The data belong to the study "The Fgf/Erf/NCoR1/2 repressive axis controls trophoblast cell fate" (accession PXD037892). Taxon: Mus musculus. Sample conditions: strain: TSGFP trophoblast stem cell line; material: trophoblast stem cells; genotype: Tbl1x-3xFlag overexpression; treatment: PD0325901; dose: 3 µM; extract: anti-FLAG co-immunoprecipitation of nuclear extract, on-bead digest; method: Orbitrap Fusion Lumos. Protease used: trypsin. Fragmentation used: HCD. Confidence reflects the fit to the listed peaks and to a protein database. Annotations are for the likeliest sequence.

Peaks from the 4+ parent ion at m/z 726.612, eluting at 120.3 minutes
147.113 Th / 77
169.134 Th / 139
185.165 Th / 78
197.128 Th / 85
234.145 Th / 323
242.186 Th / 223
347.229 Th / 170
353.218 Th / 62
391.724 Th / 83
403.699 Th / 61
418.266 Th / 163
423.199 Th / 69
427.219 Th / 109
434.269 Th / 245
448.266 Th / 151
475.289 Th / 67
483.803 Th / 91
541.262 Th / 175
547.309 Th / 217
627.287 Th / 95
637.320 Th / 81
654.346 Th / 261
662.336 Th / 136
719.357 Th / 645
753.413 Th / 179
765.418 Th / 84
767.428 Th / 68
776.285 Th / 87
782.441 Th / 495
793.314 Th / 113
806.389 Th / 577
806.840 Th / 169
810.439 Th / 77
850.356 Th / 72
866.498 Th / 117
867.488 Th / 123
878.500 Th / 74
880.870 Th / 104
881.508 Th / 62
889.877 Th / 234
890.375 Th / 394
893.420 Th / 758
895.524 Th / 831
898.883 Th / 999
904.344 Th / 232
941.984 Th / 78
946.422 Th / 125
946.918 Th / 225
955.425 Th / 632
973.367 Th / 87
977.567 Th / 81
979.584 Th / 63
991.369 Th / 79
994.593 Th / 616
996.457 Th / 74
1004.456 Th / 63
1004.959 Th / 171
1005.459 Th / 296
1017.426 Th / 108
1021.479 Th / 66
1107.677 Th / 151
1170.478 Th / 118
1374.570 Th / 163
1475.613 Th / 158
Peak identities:
ion	m/z
y(1) +K	147.113
y(2) +S	234.145
y(3) +L	347.229
y(4) +A	418.266
y(5) +E	547.309
y(6) +D	662.336
y(7) +G	719.357
y(8) +S	806.389
y(8)^2	403.699
y(9) +S	893.420
y(10) +Q	1021.479
y(11) +C(+45.99)	1170.478
y(13) +GF	1374.570
y(14) +T	1475.613
y(15)^2 +H	806.840
y(16)^2 +S	850.356
y(17)^2 +P	898.883
y(18)^2 +L	955.425
y(19)^2 +V	1004.959
b(2) +IK	242.186
b(7)	782.441
b(7)^2	391.724
b(8) +L	895.524
b(8)^2	448.266
b(9) +V	994.593
b(10) +L	1107.677
b(16)^2	867.488
b(17)^2 +C(+45.99)	941.984
y(10)-NH3	1004.456
y(17)-H2O^2	889.877
y(17)-NH3^2	890.375
y(18)-H2O^2	946.422
y(18)-NH3^2	946.918
b(7)-NH3	765.418
b(8)-NH3	878.500
b(9)-NH3	977.567
int(PV-CO)	169.134
int(PV)	197.128
int(PSHT)	423.199
int(PVTE)	427.219
int(PVTEN)	541.262
int(PSHTGF)	627.287
int(PVTENL)	654.346
y(19)^2 iso1	1005.459
Ranking:
* IKPVTENLVLPSHTGFC(+45.99)QSSGDEALSK 99%
PTMs: methylthio (MMTS) blocking on C17
Elemental formula: C125H203N33O42S2
Calculated monoisotopic mass: 2902.4205 Da
Matched intensity: 84%
Backbone bonds with an ion: 20 of 26
Protein match: Transcriptional regulator ATRX (Atrx, Q61687)
Measured neutral mass: 2902.419 Da